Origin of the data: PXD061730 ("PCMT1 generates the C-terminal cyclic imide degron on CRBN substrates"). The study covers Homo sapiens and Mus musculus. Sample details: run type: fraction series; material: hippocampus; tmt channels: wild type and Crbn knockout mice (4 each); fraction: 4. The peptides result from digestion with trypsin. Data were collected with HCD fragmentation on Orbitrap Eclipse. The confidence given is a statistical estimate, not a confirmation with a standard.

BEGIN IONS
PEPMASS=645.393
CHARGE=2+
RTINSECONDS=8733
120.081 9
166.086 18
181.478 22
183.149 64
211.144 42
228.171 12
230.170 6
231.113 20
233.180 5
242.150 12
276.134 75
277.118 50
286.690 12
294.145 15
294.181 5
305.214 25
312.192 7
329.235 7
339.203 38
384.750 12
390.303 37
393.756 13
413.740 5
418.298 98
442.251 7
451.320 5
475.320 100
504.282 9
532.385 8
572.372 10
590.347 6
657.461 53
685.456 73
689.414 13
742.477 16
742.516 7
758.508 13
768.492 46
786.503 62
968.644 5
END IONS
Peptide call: [TMTpro]-IGPITPLQF
How sure: 99%
Modifications: a TMTpro tag on the N-terminus
Elemental formula: C56[13C]7H101N11[15N]2O15
Theoretical neutral mass: 1288.7716 Da
Bonds covered: 7 of 8
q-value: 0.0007
Species: Mus musculus
Cleavage: one end was not made by the enzyme
Peak annotations: 166.086 -> y1, 294.145 -> y2, 504.282 -> y4, 418.298 -> b1, 475.320 -> b2, 572.372 -> b3, 685.456 -> b4, 786.503 -> b5, 276.134 -> y2-H2O, 277.118 -> y2-NH3, 768.492 -> b5-H2O, 390.303 -> a1, 657.461 -> a4, 758.508 -> a5, 183.149 -> internal-PI-CO, 211.144 -> internal-PI, 242.150 -> internal-LQ, 294.181 -> internal-PIT-H2O, 312.192 -> internal-PIT, 339.203 -> internal-PLQ, 120.081 -> Imm-F, 305.214 -> cleaved tag